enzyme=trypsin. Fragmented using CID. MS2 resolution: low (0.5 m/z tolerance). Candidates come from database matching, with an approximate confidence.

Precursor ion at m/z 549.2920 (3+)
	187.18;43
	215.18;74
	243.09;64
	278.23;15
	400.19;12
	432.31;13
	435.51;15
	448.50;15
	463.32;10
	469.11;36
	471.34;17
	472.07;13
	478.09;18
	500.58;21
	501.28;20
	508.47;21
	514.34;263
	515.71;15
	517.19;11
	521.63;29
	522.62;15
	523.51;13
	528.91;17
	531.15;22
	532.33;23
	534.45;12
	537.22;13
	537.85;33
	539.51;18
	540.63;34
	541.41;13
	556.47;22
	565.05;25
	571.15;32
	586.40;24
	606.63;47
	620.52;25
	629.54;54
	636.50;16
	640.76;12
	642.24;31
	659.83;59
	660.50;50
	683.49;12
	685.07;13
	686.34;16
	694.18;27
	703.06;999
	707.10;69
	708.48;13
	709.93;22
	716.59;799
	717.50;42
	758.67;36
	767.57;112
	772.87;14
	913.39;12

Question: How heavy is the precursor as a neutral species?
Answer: The expression (m/z − 1.00728) × 3 evaluates to 1644.854 Da.

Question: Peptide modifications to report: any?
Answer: None.

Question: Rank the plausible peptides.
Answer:
1. TIIFVTHDIQEAMK (secure)

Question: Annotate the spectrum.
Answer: a2 = 187.18, b2 = 215.18, y10 2+ = 586.40, y11 2+ = 659.83, y12 2+ = 716.59

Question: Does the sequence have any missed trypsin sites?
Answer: Count: 0.

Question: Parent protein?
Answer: Carnitine transport ATP-binding protein OpuCA (NWMN_0690, A0A0H3K7J7), residues 188 to 201.

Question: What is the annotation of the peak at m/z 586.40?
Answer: At m/z 586.40 the ion is y10 2+, which denotes the last 10 residues (VTHDIQEAMK), charge 2+.

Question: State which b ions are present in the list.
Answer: b2.